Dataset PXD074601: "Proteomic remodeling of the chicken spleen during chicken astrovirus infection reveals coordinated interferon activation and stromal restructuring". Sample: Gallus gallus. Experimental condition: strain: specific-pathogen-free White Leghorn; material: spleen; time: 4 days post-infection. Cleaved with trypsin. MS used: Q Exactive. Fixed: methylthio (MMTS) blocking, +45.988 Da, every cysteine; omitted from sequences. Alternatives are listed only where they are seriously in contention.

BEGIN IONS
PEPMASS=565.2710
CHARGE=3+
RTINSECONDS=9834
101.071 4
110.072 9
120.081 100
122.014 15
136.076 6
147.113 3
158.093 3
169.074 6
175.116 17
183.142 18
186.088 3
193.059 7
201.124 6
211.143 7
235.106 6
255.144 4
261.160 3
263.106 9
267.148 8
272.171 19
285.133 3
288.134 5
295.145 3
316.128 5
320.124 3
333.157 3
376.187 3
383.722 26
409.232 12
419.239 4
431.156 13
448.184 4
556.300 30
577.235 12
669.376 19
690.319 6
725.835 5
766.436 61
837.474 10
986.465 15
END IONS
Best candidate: QGFDFLCAPLFHPR (prob. 0.99)
Mass error: +0.4 ppm; Cleavages seen: 11 of 13
Identified fragments:
175.116,y1
272.171,y2
409.232,y3
556.300,y4
669.376,y5
766.436,y6
383.722,y6 2+
837.474,y7
419.239,y7 2+
986.465,y8
186.088,b2
333.157,b3
448.184,b4
255.144,y2-NH3
316.128,b3-NH3
431.156,b4-NH3
577.235,b5-H2O
690.319,b6-H2O
101.071,a1
158.093,a2
211.143,int(PL)
261.160,int(FL)
285.133,int(FH)
320.124,int(GFD)
376.187,int(DFL)
110.072,immonium H
120.081,immonium F